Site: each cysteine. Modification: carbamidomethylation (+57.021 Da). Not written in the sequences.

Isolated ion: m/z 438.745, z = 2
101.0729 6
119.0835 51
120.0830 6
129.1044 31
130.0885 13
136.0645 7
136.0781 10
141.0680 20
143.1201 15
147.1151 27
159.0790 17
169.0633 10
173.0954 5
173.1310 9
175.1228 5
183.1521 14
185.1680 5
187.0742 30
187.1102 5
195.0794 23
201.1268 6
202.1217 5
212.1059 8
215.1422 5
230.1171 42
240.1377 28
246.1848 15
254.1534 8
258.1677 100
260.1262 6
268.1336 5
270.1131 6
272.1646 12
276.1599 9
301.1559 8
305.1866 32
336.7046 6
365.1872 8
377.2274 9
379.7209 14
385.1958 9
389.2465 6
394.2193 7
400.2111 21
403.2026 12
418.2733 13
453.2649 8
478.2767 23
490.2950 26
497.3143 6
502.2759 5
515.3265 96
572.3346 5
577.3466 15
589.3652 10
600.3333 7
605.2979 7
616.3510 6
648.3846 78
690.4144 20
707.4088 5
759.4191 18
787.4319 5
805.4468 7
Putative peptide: ADTVTLEK
ID confidence: 99%
PTMs: none
Monoisotopic mass: 875.4600 Da
Matched intensity: 23%
Residues the ladder does not order: none
What each peak is:
129.1044,y1-H2O
187.0742,b2
147.1151,y1
490.2950,y4
690.4144,y6
159.0790,a2
130.0885,y1-NH3
169.0633,b2-H2O
589.3652,y5
276.1599,y2
394.2193,y7-H2O++
805.4468,y7
336.7046,y6-H2O++
389.2465,y3
260.1262,a3
270.1131,b3-H2O
787.4319,y7-H2O
572.3346,y5-NH3
Probable second peptide in the scan: TQAVTMVK [z=2] - b2 230.1171, y2 246.1848, b3 301.1559, y3 377.2274, y4 478.2767, y5 577.3466, y6 648.3846

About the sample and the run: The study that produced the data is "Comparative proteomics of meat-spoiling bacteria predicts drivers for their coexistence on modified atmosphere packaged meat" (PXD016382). Digestion protease: trypsin. The instrument in this experiment was Q Exactive HF-X; ions were fragmented by HCD.